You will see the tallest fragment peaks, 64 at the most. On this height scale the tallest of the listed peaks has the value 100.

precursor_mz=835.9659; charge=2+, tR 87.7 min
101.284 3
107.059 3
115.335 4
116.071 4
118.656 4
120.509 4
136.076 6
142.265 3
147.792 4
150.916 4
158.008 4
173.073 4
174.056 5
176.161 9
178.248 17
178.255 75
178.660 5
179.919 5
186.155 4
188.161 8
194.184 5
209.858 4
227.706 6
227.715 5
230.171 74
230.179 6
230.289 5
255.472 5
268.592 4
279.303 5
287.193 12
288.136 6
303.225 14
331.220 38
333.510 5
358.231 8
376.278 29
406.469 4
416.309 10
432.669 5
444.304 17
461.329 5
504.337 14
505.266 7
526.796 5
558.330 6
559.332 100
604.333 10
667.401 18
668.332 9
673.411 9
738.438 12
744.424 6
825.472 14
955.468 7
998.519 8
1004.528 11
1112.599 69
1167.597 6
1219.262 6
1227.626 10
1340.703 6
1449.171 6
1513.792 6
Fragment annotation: y1 +K(tmt) at 376.278 | y2 +Q at 504.337 | y3 +Y at 667.401 | y4 +A at 738.438 | y5 +S at 825.472 | y7 +PW(kyn) at 1112.599 | y8 +D at 1227.626 | y9 +I at 1340.703 | b1 +(tmt)-T at 331.220 | b2 +I at 444.304 | b3 +D at 559.332 | b7 at 1004.528 | b8 +Y at 1167.597 | y6-NH3 at 998.519 | a1 at 303.225 | a2 at 416.309 | internal PW(kyn) at 288.136 | immonium Y at 136.076 | tag ion at 230.171
ID: (tmt)-TIDPW(kyn)SAYQK(tmt), strong, 90%
Modifications: a TMT 6/10/11-plex tag on the N-terminus, oxidation to kynurenine on W5 and a TMT 6/10/11-plex tag on K10 | Formula: C71[13C]8H121N15[15N]2O22 | Calculated monoisotopic mass: 1669.9081 Da | Explained intensity: 58% | Bonds covered: 8 of 9 | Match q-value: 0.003 | Species: Desulfitobacterium hafniense | Precursor neutral mass: 1669.917 Da | Order not shown by the fragments: P4-W5

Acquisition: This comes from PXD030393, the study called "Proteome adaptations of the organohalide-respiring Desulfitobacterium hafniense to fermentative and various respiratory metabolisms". This one is from Desulfitobacterium hafniense DCB-2. Sample details: strain: DCB-2; material: cells; extract: OFF-Gel peptide fraction; fraction: 06. The proteins were cleaved with trypsin. Fragmentation by HCD; spectra measured on Orbitrap Fusion Lumos.